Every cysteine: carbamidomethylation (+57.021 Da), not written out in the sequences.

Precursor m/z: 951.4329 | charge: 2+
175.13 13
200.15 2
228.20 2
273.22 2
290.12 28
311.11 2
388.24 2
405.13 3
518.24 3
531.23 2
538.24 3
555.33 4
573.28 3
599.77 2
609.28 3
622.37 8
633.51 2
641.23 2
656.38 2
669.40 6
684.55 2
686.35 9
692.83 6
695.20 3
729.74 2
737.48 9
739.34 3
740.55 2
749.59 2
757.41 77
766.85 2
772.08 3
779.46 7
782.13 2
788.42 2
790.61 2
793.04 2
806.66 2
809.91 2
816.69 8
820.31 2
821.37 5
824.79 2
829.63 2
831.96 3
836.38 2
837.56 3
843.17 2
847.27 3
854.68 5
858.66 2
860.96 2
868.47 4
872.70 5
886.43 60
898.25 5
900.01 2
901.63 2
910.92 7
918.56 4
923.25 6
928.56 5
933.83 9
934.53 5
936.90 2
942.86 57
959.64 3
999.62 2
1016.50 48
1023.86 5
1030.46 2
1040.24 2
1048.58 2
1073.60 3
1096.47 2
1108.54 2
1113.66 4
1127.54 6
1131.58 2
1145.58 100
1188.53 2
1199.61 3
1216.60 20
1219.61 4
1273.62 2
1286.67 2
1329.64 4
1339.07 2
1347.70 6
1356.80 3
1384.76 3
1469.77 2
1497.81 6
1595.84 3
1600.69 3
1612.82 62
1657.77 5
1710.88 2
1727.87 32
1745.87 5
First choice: NLGGGRESDGSDAPAIDDR (confidence 0.99)
PTMs: none
Chemical formula: C74H120N26O33
Theoretical neutral mass: 1900.8511 Da
Explained intensity: 74%
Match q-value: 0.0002
Neutral mass: 1900.851 Da
Residues whose order the peaks leave open: N1-L2, G3-R6, E7-D9, P14-A15
Annotation:
b12 1145.58
y7 757.41
b17 1612.82
b9 886.43
precursor-H2O²⁺ 942.86
y10 1016.50
b18 1727.87
y2 290.12
b13 1216.60
y1 175.13
y6 686.35
b12-H2O 1127.54
y6-NH3 669.40
b16 1497.81
y13 1347.70
y17-NH3 1657.77
b9-H2O 868.47
b6 555.33
y13-H2O 1329.64
y7-H2O 739.34
y9 959.64
y3 405.13
b15 1384.76
y4 518.24
b17-NH3 1595.84
b6-NH3 538.24
b13-NH3 1199.61
y16-NH3 1600.69
a2 200.15
b18-NH3 1710.88
a13 1188.53
a16 1469.77
b11 1030.46
b2 228.20

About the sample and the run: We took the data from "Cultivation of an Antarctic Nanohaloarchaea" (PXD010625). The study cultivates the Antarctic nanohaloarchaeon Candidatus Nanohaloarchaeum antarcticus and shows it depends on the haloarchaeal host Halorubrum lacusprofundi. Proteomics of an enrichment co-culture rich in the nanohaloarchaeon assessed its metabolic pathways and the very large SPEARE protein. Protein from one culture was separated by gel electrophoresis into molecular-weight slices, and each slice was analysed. Conditions of this sample: run type: fraction series; organism: Candidatus Nanohaloarchaeum antarcticus with Halorubrum lacusprofundi (enrichment co-culture); material: cells (whole cell protein extract); extract: SDS-PAGE gel slice, in-gel trypsin digest; fraction: gel slice 52-95 kDa. Protease for the digest: trypsin. Instrument of acquisition: Orbitrap Fusion Lumos. Fragments were measured at unit resolution, so match them within 0.5 m/z.